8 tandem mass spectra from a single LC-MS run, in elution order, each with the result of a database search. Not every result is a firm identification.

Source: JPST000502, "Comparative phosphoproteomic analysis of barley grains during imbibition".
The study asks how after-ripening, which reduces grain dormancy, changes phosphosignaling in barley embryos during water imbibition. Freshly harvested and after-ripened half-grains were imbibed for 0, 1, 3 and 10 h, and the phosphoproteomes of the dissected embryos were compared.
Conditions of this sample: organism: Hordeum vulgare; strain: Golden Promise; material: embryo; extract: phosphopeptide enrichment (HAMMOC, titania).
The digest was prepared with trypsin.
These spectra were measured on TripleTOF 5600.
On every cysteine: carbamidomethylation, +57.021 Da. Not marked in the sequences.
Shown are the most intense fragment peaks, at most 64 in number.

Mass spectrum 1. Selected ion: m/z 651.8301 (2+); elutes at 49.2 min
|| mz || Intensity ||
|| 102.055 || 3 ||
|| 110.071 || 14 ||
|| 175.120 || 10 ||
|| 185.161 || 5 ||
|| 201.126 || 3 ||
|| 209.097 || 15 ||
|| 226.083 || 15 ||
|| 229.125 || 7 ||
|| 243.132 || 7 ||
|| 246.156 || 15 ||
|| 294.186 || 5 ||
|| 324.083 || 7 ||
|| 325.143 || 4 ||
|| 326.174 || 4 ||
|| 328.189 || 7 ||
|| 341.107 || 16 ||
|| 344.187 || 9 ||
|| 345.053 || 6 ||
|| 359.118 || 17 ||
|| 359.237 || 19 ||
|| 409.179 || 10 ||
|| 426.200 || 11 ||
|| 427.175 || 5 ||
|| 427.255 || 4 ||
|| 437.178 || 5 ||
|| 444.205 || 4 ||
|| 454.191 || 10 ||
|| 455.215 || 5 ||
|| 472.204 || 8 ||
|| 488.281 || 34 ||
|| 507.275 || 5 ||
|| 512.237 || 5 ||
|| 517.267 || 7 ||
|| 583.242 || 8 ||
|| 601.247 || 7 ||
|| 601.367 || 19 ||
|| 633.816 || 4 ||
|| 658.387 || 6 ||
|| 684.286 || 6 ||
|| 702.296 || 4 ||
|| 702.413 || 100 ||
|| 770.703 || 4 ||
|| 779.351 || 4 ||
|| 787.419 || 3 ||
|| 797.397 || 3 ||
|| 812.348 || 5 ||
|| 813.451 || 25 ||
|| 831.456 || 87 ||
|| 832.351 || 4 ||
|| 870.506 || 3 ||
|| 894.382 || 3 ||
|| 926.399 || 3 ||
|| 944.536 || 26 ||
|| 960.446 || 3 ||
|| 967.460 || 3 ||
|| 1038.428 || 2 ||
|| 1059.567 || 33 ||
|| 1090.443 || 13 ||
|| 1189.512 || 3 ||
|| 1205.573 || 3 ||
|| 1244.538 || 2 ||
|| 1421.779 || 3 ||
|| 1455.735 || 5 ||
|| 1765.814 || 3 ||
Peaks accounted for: 175.120: y1 | 246.156: y2 | 359.237: y3 | 488.281: y4 | 601.367: y5 | 702.413: y6 | 831.456: y7 | 944.536: y8 | 1059.567: y9 | 359.118: b3 | 472.204: b4 | 601.247: b5 | 702.296: b6 | 813.451: y7-H2O | 226.083: b2-H2O | 341.107: b3-H2O | 454.191: b4-H2O | 583.242: b5-H2O | 684.286: b6-H2O | 926.399: b8-H2O | 102.055: a1 | 444.205: a4 | 243.132: int. LE | 427.255: int. IELA
Sequences that fit:
1. ENDLETIELAR (high, 99%)

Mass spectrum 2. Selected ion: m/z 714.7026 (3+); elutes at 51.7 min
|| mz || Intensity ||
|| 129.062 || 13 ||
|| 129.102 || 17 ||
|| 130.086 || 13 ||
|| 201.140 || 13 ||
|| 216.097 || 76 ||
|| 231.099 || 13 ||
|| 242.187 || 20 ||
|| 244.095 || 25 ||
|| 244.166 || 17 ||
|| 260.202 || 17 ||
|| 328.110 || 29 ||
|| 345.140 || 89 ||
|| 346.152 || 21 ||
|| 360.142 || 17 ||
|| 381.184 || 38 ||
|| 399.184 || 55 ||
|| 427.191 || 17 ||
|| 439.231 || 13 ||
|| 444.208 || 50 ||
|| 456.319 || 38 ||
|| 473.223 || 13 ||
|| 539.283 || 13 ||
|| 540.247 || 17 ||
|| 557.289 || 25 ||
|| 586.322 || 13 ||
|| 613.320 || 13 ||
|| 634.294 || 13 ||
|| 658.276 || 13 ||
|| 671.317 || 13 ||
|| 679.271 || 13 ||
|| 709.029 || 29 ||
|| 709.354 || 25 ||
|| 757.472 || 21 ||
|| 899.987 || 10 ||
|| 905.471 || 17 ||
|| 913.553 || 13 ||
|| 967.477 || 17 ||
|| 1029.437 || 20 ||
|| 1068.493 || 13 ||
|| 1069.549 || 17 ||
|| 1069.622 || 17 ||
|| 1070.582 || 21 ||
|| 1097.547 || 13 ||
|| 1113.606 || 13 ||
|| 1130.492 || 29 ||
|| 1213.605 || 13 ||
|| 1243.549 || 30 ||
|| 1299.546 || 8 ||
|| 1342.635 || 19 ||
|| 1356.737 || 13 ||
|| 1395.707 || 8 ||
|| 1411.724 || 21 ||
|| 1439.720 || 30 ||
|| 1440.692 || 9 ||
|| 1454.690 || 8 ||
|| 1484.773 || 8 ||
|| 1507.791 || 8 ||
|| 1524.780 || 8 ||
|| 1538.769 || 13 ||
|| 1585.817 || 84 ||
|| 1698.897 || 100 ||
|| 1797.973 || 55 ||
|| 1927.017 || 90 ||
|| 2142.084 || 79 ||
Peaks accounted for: 260.202: y2 | 456.319: y4 | 1113.606: y9 | 1484.773: y12 | 1585.817: y13 | 1698.897: y14 | 1797.973: y15 | 1927.017: y16 | 216.097: b2 | 345.140: b3 | 444.208: b4 | 557.289: b5 | 129.102: y1-H2O | 130.086: y1-NH3 | 242.187: y2-H2O | 328.110: b3-NH3 | 427.191: b4-NH3 | 539.283: b5-H2O | 709.029: prec-NH3+++ | 231.099: int. TE | 244.095: int. NE | 360.142: int. TEE
Sequences that fit:
1. TNEVLTEEIQERDEPVLK (fairly high, 90%)

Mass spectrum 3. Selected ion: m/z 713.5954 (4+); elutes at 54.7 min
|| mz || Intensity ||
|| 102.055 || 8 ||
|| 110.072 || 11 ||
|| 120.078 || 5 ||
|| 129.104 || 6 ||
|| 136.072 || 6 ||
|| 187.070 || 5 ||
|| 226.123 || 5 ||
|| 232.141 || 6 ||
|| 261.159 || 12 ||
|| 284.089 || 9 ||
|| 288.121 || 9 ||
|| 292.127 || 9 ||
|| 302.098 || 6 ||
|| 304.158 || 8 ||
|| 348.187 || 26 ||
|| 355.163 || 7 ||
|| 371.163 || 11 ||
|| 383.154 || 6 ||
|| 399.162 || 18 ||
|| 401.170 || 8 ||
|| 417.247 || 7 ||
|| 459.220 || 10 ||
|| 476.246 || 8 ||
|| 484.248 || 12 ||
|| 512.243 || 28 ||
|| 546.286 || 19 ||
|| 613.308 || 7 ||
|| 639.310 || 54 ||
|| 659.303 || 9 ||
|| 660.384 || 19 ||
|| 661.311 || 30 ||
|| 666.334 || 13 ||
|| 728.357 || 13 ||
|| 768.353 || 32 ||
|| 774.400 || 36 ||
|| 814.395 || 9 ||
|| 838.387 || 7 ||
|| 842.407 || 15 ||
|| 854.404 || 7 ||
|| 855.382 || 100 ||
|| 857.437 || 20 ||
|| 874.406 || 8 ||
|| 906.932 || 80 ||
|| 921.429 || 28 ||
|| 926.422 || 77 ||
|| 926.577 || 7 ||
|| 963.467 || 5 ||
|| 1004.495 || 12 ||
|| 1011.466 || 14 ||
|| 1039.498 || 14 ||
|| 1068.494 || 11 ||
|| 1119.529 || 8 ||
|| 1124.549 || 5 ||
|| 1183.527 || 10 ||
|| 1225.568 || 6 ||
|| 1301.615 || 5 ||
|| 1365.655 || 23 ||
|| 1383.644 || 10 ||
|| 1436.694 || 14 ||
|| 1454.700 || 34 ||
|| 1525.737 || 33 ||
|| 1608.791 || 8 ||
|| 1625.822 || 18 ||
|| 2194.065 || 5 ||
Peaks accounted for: 261.159: y2 | 348.187: y3 | 476.246: y4 | 639.310: y5 | 768.353: y6 | 855.382: y7 | 926.422: y8 | 1039.498: y9 | 1225.568: y11 | 399.162: b4 | 512.243: b5 | 659.303: b6 | 874.406: b9 | 1011.466: b10 | 1124.549: b11 | 1383.644: b14 | 1454.700: b15 | 1525.737: b16 | 842.407: b18++ | 906.932: b19++ | 963.467: b20++ | 666.334: b21+++ | 129.104: y1-H2O | 459.220: y4-NH3 | 1365.655: b14-H2O | 1436.694: b15-H2O | 1608.791: b17-H2O | 484.248: a5 | 187.070: int. GE | 288.121: int. TGE | 292.127: int. YQ | 102.055: imm E | 110.072: imm H
Sequences that fit:
1. SSSHIFGGTHLSATAATGELASEYQSNK (high, 99%)

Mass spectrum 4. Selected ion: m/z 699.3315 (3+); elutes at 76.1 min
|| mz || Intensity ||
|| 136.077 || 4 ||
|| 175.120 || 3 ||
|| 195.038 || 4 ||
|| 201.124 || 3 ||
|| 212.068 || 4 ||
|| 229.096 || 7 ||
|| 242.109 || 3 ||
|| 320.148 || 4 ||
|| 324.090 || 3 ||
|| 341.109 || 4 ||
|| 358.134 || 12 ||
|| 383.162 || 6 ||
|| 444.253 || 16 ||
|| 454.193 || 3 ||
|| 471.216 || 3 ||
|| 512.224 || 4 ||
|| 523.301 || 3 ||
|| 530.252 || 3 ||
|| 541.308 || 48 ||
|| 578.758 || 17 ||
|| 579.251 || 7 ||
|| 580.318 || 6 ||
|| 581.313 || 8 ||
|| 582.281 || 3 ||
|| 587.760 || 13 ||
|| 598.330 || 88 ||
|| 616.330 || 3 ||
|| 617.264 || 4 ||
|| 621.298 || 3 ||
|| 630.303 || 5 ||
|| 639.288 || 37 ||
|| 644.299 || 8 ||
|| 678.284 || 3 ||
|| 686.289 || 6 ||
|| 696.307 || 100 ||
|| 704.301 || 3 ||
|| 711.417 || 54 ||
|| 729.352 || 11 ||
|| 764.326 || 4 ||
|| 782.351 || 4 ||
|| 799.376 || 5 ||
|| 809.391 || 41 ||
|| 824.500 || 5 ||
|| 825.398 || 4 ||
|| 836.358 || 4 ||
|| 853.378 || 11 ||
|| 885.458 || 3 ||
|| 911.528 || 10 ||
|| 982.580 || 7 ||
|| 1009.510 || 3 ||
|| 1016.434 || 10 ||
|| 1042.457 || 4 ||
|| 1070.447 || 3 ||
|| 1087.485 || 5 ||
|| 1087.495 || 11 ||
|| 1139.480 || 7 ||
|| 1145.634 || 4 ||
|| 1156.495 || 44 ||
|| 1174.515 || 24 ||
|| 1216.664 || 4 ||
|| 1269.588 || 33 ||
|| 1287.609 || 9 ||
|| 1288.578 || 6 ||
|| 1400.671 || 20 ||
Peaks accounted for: 175.120: y1 | 639.288: y5 | 320.148: y5++ | 696.307: y6 | 809.391: y7 | 1009.510: y9 | 229.096: b2 | 358.134: b3 | 471.216: b4 | 782.351: b7 | 853.378: b8 | 1016.434: b9 | 1087.485: b10 | 1174.515: b11 | 587.760: b11++ | 1287.609: b12 | 644.299: b12++ | 1400.671: b13 | 729.352: b14++ | 444.253: y4-H3PO4 | 541.308: y5-H3PO4 | 598.330: y6-H3PO4 | 678.284: y6-H2O | 711.417: y7-H3PO4 | 824.500: y8-H3PO4 | 911.528: y9-H3PO4 | 982.580: y10-H3PO4 | 1145.634: y11-H3PO4 | 1216.664: y12-H3PO4 | 885.458: y17-H3PO4++ | 212.068: b2-NH3 | 341.109: b3-NH3 | 454.193: b4-NH3 | 764.326: b7-H2O | 383.162: b7-NH3++ | 836.358: b8-NH3 | 1070.447: b10-NH3 | 1156.495: b11-H2O | 578.758: b11-H2O++ | 579.251: b11-NH3++ | 1269.588: b12-H2O | 201.124: int. LS | 136.077: imm Y
Sequences that fit:
1. NNELSSHAYASILGPSLS[+79.9663]R (medium, 70%)
2. NNELSSHAYASILGPS[+79.9663]LSR (very low, 25%)

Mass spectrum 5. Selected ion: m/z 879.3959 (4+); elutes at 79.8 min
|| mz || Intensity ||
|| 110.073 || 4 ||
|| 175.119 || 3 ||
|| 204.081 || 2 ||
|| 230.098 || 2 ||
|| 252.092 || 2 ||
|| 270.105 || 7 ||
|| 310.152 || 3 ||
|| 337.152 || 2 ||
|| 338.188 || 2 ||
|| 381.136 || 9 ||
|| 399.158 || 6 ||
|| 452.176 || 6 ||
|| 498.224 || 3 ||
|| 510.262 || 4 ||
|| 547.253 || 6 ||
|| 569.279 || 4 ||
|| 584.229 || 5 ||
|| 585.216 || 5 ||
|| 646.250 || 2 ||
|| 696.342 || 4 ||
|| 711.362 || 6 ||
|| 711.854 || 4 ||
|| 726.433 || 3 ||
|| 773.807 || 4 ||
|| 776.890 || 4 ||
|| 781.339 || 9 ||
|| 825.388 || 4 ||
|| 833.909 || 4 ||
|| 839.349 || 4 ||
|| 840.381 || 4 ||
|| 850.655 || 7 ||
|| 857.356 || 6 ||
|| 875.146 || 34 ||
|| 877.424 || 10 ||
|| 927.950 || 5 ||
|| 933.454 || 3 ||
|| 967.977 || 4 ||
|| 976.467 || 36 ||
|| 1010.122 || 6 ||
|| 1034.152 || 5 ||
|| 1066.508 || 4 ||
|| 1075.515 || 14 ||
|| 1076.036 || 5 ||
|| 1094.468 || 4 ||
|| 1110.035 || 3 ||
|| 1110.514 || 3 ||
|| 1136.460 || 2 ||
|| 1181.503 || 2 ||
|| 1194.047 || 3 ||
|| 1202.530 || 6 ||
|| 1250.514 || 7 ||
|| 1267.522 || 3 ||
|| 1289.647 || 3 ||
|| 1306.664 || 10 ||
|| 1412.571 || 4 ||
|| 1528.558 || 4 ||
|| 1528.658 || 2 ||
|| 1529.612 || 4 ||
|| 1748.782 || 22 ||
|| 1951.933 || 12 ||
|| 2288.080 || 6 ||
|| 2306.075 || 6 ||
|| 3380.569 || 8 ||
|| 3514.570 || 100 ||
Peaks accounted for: 175.119: y1 | 1306.664: y12 | 711.362: y13++ | 776.890: y14++ | 833.909: y15++ | 877.424: y16++ | 927.950: y17++ | 1951.933: y18 | 976.467: y18++ | 1075.515: y20++ | 1202.530: y22++ | 1010.122: y28+++ | 1110.514: y31+++ | 726.433: y6-NH3 | 1289.647: y12-NH3 | 825.388: y15-NH3++ | 1066.508: y20-H2O++ | 1110.035: y21-H3PO4++ | 2306.075: y22-H3PO4 | 270.105: b3-NH3 | 399.158: b4-NH3 | 584.229: b6-H2O | 585.216: b6-NH3 | 857.356: b9-H2O | 1094.468: b11-NH3 | 547.253: b11-H2O++ | 1181.503: b12-NH3 | 773.807: b15-NH3++ | 875.146: prec-NH3++++ | 3514.570: prec | 310.152: int. ATH | 646.250: int. PTSNMD | 110.073: imm H
Sequences that fit:
1. QGTEADTATHVSS[+79.9663]PTPTSNMDNAGSYAEAVLRR (fairly high, 85%)
2. anything else (very low, 15%)

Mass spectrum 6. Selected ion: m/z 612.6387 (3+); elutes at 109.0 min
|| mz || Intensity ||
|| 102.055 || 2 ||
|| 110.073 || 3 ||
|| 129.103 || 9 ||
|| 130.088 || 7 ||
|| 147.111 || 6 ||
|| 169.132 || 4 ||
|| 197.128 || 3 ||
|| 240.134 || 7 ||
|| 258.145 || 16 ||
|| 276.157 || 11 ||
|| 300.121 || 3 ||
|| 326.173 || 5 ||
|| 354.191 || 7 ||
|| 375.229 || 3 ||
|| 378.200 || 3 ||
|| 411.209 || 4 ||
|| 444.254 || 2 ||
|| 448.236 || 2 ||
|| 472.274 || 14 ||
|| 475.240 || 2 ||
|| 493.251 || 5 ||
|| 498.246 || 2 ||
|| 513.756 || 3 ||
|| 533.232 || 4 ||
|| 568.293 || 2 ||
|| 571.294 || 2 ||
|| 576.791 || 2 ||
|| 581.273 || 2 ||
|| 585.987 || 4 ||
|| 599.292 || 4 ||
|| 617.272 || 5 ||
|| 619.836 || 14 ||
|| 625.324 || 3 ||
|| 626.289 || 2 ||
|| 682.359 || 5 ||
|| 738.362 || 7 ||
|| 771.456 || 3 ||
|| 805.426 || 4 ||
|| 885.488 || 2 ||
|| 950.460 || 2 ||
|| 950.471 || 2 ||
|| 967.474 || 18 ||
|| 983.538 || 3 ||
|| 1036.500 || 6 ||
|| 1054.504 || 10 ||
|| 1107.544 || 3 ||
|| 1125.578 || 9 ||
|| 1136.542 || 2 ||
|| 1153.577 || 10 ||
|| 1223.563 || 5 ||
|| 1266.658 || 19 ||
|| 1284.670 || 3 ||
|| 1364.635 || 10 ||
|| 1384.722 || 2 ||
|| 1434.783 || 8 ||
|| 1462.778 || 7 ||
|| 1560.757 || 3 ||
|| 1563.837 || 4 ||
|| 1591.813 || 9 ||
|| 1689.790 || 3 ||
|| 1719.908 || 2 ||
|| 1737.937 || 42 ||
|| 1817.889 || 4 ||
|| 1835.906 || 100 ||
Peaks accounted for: 147.111: y1 | 276.157: y2 | 375.229: y3 | 472.274: y4 | 771.456: y7 | 983.538: y9 | 1384.722: y13 | 533.232: b10++ | 626.289: b12++ | 1364.635: b13 | 1560.757: b15 | 1689.790: b16 | 129.103: y1-H2O | 130.088: y1-NH3 | 258.145: y2-H2O | 354.191: b4-H3PO4 | 411.209: b5-H3PO4 | 498.246: b6-H3PO4 | 599.292: b7-H3PO4 | 378.200: b8-H3PO4++ | 967.474: b10-H3PO4 | 1054.504: b11-H3PO4 | 1153.577: b12-H3PO4 | 617.272: b12-H2O++ | 1266.658: b13-H3PO4 | 682.359: b14-H3PO4++ | 1462.778: b15-H3PO4 | 1591.813: b16-H3PO4 | 1835.906: prec | 300.121: int. PDS | 326.173: int. PVE | 102.055: imm E
Sequences that fit:
1. RAGS[+79.9663]GSTRPDSVLPVEK (medium, 80%)
2. RAGSGS[+79.9663]TRPDSVLPVEK (very low, 15%)

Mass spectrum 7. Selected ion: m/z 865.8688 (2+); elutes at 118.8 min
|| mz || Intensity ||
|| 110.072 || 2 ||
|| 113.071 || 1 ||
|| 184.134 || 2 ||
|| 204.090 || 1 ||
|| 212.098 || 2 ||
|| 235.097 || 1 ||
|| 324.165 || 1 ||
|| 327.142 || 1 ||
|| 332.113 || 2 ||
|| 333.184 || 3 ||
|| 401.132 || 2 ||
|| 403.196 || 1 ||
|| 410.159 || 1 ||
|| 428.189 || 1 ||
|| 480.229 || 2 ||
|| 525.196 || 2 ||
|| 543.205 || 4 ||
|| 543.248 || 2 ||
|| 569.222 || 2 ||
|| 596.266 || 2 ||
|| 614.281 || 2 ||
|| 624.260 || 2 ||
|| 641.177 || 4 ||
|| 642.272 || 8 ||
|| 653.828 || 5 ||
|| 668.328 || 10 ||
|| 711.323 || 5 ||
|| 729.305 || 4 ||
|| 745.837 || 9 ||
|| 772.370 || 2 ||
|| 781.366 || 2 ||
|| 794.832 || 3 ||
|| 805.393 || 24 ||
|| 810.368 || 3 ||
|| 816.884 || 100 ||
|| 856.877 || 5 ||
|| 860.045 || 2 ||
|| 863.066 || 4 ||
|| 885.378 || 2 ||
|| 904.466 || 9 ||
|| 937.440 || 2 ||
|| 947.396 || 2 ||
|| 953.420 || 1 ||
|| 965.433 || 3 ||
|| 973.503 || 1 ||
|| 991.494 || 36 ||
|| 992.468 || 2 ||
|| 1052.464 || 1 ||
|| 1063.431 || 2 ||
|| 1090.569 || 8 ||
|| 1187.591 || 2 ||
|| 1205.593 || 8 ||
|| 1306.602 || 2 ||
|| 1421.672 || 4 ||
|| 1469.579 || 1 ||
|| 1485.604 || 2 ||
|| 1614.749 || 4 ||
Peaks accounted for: 333.184: y3 | 668.328: y6 | 805.393: y7 | 904.466: y8 | 991.494: y9 | 1090.569: y10 | 1205.593: y11 | 653.828: y12++ | 1421.672: y13 | 711.323: y13++ | 794.832: y14++ | 641.177: b6 | 1469.579: b14 | 973.503: y9-H2O | 1187.591: y11-H2O | 745.837: y14-H3PO4++ | 781.366: y15-H3PO4++ | 543.205: b6-H3PO4 | 642.272: b7-H3PO4 | 729.305: b8-H3PO4 | 965.433: b10-H3PO4 | 1052.464: b11-H3PO4 | 816.884: prec-H3PO4++ | 856.877: prec-H2O++ | 324.165: int. SVH | 110.072: imm H
Sequences that fit:
1. AAS[+79.9663]DTDVSVHSTFASR (high, 99%)

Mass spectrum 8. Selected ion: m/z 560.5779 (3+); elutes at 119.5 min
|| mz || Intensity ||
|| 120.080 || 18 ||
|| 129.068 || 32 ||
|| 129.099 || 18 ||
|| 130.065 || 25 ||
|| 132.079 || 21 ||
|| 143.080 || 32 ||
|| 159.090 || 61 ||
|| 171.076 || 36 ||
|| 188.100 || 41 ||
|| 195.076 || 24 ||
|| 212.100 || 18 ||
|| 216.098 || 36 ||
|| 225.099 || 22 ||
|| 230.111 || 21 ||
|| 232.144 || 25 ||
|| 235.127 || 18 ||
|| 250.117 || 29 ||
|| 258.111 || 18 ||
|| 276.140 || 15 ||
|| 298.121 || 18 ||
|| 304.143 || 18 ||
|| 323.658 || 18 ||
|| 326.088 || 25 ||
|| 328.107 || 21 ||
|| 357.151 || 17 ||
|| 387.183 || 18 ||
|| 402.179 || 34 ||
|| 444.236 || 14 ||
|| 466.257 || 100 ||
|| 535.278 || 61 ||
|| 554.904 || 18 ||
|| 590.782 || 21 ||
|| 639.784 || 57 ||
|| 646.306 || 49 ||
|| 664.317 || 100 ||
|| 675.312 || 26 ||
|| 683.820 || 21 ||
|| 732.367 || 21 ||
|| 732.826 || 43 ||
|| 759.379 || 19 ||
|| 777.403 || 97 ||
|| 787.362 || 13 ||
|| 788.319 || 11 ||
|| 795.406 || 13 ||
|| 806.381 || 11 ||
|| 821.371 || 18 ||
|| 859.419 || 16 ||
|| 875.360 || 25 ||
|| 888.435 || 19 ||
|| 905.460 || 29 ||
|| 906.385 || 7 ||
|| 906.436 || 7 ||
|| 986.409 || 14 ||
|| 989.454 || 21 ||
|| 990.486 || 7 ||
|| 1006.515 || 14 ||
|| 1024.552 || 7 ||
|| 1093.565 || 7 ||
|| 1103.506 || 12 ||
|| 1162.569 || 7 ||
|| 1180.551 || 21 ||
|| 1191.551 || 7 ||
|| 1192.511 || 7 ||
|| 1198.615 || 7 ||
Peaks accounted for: 232.144: y2 | 466.257: y4 | 875.360: y7 | 1191.551: y10 | 639.784: y11++ | 732.826: y12++ | 216.098: b2 | 402.179: b3 | 535.278: y5-H3PO4 | 664.317: y6-H3PO4 | 777.403: y7-H3PO4 | 905.460: y8-H3PO4 | 986.409: y8-NH3 | 1006.515: y9-H3PO4 | 1093.565: y10-H3PO4 | 1180.551: y11-H3PO4 | 590.782: y11-H3PO4++ | 683.820: y12-H3PO4++ | 788.319: b7-NH3 | 188.100: a2 | 554.904: prec-NH3+++ | 159.090: imm W
Sequences that fit:
1. NTWSSTQLES[+79.9663]PHGR (high, 99%)